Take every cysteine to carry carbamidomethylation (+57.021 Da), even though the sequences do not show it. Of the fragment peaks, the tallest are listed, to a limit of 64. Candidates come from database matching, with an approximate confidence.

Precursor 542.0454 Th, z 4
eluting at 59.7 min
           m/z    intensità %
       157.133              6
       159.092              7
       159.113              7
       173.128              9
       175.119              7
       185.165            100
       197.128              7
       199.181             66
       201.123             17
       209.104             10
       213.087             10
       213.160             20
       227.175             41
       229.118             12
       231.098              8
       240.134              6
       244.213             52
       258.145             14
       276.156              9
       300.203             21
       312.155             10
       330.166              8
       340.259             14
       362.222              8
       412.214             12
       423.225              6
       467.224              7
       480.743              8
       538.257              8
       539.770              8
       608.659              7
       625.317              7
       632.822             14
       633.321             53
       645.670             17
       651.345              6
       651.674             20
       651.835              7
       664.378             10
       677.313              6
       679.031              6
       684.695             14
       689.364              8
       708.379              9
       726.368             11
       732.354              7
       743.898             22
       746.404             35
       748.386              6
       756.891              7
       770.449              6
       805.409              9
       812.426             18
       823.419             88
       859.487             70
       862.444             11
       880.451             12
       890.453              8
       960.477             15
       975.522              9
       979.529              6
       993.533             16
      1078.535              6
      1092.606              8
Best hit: LVETVHALTQLHPTTTFEK, secure
Chemical formula: C98H157N25O30
Intensity explained: 41%
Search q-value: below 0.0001
Protein match: glycine--tRNA ligase (EHI_073460, C4LXL0)
Explained peaks: 276.156 = y2; 423.225 = y3; 625.317 = y5; 726.368 = y6; 823.419 = y7; 412.214 = y7^2; 960.477 = y8; 480.743 = y8^2; 651.835 = y11^2; 708.379 = y12^2; 743.898 = y13^2; 812.426 = y14^2; 608.659 = y16^3; 651.674 = y17^3; 684.695 = y18^3; 213.160 = b2; 1092.606 = b10; 258.145 = y2-18; 805.409 = y7-18; 185.165 = a2; 312.155 = int(VET-18); 330.166 = int(VET); 467.224 = int(ETVH); 677.313 = int(PTTTFE)

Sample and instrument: Taxon: Entamoeba histolytica HM-1:IMSS. The sample: strain: HM-1:IMSS; material: trophozoites; genotype: empty vector (pEhEx-HA mock); treatment: DSP crosslinking; medium: BIS medium; extract: anti-HA co-immunoprecipitation eluate. Peptides were generated by digestion with trypsin. Data were collected on Orbitrap Fusion Lumos.